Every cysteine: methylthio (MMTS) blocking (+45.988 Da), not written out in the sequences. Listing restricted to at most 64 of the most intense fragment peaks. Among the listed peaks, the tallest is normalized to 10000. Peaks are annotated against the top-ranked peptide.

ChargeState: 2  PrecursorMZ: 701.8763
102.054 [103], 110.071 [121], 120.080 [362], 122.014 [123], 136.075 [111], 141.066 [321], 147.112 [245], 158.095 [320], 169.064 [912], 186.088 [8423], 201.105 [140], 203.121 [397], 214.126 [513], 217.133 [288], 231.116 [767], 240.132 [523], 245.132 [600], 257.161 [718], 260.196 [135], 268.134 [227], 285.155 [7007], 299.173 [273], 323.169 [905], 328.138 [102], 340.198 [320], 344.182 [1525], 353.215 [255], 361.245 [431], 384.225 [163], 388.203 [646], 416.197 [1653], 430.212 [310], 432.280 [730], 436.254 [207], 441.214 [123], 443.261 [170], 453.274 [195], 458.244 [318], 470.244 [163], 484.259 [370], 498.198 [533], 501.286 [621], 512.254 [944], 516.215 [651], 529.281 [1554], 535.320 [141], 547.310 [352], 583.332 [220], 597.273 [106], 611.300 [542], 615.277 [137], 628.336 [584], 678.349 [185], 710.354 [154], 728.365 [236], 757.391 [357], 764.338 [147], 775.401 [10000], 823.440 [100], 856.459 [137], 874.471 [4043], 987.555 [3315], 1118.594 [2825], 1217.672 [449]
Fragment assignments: 147.112: y1 +K | 260.196: y2 +I | 361.245: y3 +T | 432.280: y4 +A | 547.310: y5 +D | 678.349: y6 +M | 775.401: y7 +P | 388.203: y7++ | 874.471: y8 +V | 987.555: y9 +L | 1118.594: y10 +M | 1217.672: y11 +V | 186.088: b2 +AN | 285.155: b3 +V | 416.197: b4 +M | 529.281: b5 +L | 757.391: y7-H2O | 856.459: y8-H2O | 512.254: b5-NH3 | 158.095: a2 | 257.161: a3 | 501.286: a5 | 203.121: VM-CO internal | 231.116: VM internal | 245.132: ML internal | 458.244: NVML internal | 516.215: PMDAT internal
First choice: ANVMLVPMDATIK
Assignment confidence: 99%
Bond coverage: 11 of 12 | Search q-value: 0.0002 | From protein: SCP domain-containing protein (HPBE_LOCUS19705, A0A183GC37) | Location: 102-114

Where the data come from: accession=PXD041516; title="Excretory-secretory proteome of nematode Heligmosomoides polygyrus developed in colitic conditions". Biological source: Heligmosomoides polygyrus bakeri. Recorded for this sample: material: excretory-secretory products; time: L4 stage (6 days post infection). The protease here was trypsin. The mass spectrometer was LTQ Orbitrap Elite.